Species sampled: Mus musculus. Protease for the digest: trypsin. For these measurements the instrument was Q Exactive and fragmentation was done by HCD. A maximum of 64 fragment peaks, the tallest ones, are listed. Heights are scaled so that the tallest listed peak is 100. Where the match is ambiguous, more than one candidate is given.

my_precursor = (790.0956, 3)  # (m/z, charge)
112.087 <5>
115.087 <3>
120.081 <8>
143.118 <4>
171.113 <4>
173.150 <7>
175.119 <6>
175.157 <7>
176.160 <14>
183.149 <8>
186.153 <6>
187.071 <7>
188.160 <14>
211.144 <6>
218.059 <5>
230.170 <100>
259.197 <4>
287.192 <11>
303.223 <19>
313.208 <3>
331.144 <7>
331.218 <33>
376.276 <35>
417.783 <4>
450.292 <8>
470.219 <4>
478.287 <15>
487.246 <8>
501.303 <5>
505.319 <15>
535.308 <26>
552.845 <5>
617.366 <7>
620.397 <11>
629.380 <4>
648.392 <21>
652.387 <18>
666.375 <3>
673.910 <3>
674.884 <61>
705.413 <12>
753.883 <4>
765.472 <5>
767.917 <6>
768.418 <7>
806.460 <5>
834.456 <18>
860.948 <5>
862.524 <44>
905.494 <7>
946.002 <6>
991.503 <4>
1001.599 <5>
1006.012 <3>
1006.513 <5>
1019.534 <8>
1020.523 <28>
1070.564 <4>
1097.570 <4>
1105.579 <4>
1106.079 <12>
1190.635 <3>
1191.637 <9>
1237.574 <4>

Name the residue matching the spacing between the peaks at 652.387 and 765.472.
That is a gap of 113.085, so it matches leucine or isoleucine (L/I) (residue mass 113.084).

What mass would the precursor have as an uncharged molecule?
Take the m/z, subtract 1.00728, multiply what remains by 3, and you get 2367.265 Da.

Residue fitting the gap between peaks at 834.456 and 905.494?
With a residue mass of 71.037, alanine (A) matches the gap of 71.038.

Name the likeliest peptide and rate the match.
[TMT6plex]-TFGLGEADC[Carbamidomethyl]GLRPLFEK[TMT6plex]
P(correct): 99%
Competing matches: none

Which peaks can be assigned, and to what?
m/z 376.276: y1 +K[TMT6plex]
m/z 505.319: y2 +E
m/z 652.387: y3 +F
m/z 765.472: y4 +L
m/z 862.524: y5 +P
m/z 674.884: y9^2+
m/z 767.917: y11^2+ +AD
m/z 860.948: y13^2+ +GE
m/z 946.002: y15^2+ +GL
m/z 1019.534: y16^2+ +F
m/z 331.218: b1 +[TMT6plex]-T
m/z 478.287: b2 +F
m/z 535.308: b3 +G
m/z 648.392: b4 +L
m/z 705.413: b5 +G
m/z 834.456: b6 +E
m/z 905.494: b7 +A
m/z 1020.523: b8 +D
m/z 1237.574: b10 +C[Carbamidomethyl]G
m/z 753.883: b12^2+ +LR
m/z 1001.599: y6-NH3
m/z 501.303: y6-NH3^2+
m/z 666.375: y9-NH3^2+
m/z 303.223: a1
m/z 450.292: a2
m/z 620.397: a4
m/z 806.460: a6
m/z 143.118: int GL-CO
m/z 171.113: int GL
m/z 183.149: int PL-CO
m/z 187.071: int GE
m/z 211.144: int PL
m/z 218.059: int C[Carbamidomethyl]G
m/z 331.144: int C[Carbamidomethyl]GL
m/z 487.246: int C[Carbamidomethyl]GLR
m/z 112.087: immonium R-NH3
m/z 120.081: immonium F
m/z 230.170: cleaved tag
m/z 768.418: y11^2+ iso1